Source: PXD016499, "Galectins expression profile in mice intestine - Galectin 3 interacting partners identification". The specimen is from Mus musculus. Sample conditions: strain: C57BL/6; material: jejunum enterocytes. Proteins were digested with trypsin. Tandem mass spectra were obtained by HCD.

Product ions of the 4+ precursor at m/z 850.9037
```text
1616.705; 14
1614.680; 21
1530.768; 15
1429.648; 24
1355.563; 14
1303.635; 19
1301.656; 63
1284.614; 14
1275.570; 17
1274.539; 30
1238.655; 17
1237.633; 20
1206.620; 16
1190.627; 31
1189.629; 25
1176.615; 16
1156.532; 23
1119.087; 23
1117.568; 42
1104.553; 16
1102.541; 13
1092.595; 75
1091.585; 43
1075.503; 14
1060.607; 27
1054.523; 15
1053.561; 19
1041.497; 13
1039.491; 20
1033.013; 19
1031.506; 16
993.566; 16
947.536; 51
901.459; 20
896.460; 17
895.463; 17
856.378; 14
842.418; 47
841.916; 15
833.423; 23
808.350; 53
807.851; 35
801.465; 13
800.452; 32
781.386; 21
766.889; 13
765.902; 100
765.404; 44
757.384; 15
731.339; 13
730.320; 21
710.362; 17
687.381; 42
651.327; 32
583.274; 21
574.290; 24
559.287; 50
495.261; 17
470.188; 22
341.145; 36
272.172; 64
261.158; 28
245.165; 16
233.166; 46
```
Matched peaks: 233.166: a2 | 261.158: b2 | 341.145: PEN internal | 470.188: EPEN internal | 559.287: y10²⁺ | 651.327: y12²⁺ | 807.851: b13²⁺ | 808.350: b13²⁺ M+1 | 856.378: b14²⁺ | 1053.561: y10-CH4SO | 1117.568: y10 | 1274.539: b10 | 1284.614: y12-NH3 | 1301.656: y12 | 1614.680: b13
Call: FILDGWHEM[+15.9949]EPENPLFQPSPSM[+15.9949]NNLVAQK [60%] / something unlisted [40%]
Measured neutral mass: 3399.586 Da